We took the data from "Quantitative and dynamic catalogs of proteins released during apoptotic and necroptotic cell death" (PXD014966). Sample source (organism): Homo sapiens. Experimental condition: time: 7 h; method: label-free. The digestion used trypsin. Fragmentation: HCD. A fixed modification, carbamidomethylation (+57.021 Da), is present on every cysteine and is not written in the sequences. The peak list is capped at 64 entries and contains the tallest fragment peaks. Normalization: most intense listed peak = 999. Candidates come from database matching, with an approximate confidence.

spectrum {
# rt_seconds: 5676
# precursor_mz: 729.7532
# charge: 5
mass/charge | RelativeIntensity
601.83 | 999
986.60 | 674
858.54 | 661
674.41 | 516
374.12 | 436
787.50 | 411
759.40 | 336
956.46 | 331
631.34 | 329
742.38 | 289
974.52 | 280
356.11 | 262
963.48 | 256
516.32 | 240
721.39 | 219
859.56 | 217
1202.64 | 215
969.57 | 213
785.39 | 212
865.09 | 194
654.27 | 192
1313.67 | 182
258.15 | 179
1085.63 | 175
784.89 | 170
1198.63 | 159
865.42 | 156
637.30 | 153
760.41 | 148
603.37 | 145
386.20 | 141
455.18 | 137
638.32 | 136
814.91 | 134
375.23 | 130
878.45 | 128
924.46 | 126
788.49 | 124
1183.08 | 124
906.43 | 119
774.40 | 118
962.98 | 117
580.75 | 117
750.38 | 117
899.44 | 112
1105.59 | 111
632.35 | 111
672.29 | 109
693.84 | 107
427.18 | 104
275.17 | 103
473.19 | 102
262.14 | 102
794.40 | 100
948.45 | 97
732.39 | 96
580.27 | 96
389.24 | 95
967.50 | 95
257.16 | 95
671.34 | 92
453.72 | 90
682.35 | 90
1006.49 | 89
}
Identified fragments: {"a3": 257.16, "y2-NH3": 258.15, "y2": 275.17, "y3-NH3": 386.20, "y7 2+": 453.72, "b9-NH3 2+": 455.18, "y4": 516.32, "b11 2+": 580.75, "y5": 631.34, "b12 2+": 637.30, "b13 2+": 693.84, "y6-NH3": 742.38, "b14 2+": 750.38, "y6": 759.40, "b15-H2O 2+": 784.89, "b15-NH3 2+": 785.39, "y7": 906.43, "y16-CH4SO 2+": 924.46, "y16 2+": 956.46}
Best hit: VQGSCEGAHPHLLLSFPYGHLSFGFM[Oxidation]QDLQQK 0.90
Modified residues: oxidation on M26 | Molecular formula: C164H242N44O47S2 | Theoretical neutral mass: 3643.7340 Da | Precursor error: -1.2 ppm | Intensity explained: 27% | Backbone bonds with an ion: 10 of 31 | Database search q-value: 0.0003 | Protein: Macrosialin (CD68, P34810) | Position in protein: 203-234 | Protein's organism: Homo sapiens | Precursor neutral mass: 3643.730 Da | Order not shown by the fragments: V1-H11, S15-F16, P17-F25, L29-Q30, Q31-K32
Likely co-fragmented peptide: EDEVQAIATLIEK (2+, m/z 729.89): b3 374.12, y3 389.24, b4 473.19, y5 603.37, b6 672.29, y6 674.41, y7 787.50, y8 858.54